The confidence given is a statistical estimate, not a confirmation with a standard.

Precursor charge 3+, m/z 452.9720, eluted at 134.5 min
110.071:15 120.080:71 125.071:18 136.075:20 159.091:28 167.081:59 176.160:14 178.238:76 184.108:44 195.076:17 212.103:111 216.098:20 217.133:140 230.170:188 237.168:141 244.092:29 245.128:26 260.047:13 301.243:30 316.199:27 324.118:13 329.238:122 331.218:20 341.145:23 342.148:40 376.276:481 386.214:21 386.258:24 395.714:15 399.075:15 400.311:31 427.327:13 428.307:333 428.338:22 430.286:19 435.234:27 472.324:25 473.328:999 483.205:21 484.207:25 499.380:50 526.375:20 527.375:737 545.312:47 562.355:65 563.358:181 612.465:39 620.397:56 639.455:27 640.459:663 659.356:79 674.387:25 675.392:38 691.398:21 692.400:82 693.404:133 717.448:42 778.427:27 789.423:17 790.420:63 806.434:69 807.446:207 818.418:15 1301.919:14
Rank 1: (+229.16)-VVVLPFPK(+229.16)
Probability correct: 0.99
Also possible: nothing close
Elemental formula: C62[13C]8H115N11[15N]2O13; Intensity explained: 68%; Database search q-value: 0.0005; Source protein: Cystatin fetuin-B-type domain-containing protein (FETUB, A0ABI7ZI23); Organism: Felis catus
Assigned peaks: [(473.33, "y2"), (527.38, "b3"), (640.46, "b4"), (376.28, "y1"), (428.31, "b2"), (230.17, "tag ion"), (237.17, "y2(2+)"), (217.13, "internal PF-28"), (329.24, "b1"), (120.08, "F immonium"), (620.40, "y3"), (499.38, "a3"), (717.45, "y4"), (612.47, "a4"), (400.31, "a2"), (301.24, "a1"), (245.13, "internal PF")]

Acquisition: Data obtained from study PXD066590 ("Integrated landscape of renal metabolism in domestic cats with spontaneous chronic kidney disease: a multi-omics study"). The sample derives from Felis catus. Protease: trypsin. The instrument used was Orbitrap Fusion Lumos.